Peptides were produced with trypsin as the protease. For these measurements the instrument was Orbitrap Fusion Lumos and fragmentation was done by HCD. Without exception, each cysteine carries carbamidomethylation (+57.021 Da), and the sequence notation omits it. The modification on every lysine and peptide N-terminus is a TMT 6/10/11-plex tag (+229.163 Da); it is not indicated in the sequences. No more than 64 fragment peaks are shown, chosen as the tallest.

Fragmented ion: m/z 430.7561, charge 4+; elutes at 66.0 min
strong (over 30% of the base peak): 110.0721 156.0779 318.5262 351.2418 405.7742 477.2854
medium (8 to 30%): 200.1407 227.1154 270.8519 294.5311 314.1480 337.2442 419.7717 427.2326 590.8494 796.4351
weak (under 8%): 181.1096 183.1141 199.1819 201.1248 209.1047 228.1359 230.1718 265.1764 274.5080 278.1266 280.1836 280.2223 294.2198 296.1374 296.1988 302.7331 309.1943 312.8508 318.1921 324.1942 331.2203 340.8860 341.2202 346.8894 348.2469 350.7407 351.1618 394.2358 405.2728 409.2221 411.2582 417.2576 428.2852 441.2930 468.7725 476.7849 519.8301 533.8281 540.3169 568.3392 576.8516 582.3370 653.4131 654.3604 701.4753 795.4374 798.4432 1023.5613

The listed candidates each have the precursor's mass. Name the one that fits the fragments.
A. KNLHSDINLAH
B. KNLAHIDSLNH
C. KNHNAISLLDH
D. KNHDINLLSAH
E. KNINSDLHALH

D
Ion matches (b and y): 7 for A, 4 for B, 8 for C, 16 for D and 4 for E.

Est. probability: 99%
Peak annotations: 110.0721: imm(H), 156.0779: y1, 183.1141: LS-18 internal, 200.1407: IN-28 internal, 201.1248: LS internal, 209.1047: y2-18, 227.1154: y2, 228.1359: IN internal, 230.1718: tag ion, 280.1836: b3(3+), 294.2198: b1(2+), 296.1374: y3-18, 314.1480: y3, 318.5262: b4(3+), 341.2202: INL internal, 351.2418: b2(2+), 394.2358: b6(3+), 409.2221: y4-18, 411.2582: b3-17(2+), 419.7717: b3(2+), 427.2326: y4, 468.7725: b4-17(2+), 477.2854: b4(2+), 533.8281: b5(2+), 540.3169: y5, 582.3370: b6-17(2+), 590.8494: b6(2+), 654.3604: y6, 701.4753: b2